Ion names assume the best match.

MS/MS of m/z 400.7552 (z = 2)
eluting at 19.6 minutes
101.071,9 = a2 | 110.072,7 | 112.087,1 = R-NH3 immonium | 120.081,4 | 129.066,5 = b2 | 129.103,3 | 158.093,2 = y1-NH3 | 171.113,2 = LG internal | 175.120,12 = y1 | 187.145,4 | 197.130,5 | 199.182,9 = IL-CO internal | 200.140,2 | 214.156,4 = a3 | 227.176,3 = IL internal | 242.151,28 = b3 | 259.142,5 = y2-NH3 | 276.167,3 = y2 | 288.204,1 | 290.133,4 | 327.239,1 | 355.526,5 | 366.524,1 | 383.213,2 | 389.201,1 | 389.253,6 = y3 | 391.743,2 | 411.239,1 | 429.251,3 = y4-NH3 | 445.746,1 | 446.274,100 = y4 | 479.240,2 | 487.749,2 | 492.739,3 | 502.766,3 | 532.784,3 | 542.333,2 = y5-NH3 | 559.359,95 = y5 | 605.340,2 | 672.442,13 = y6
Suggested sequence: GAILGLTR [very strong]
Modified residues: none
Chemical formula: C35H65N11O10
Precursor mass error: +5.3 ppm
Protein match: Glycerol kinase (glpK, A0A8S0WKX7)
Location: 361-368

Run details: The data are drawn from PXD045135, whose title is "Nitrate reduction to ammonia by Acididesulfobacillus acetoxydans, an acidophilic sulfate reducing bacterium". The sample was sourced from Acididesulfobacillus acetoxydans. Recorded for this sample: strain: DSM 29876; material: cells; medium: anoxic basal medium with glycerol and yeast extract; time: mid-exponential phase; treatment: sulfate as electron acceptor (20 mM sulfate). For digestion, trypsin was used. Note that the data were acquired on Orbitrap Exploris 480 with HCD fragmentation.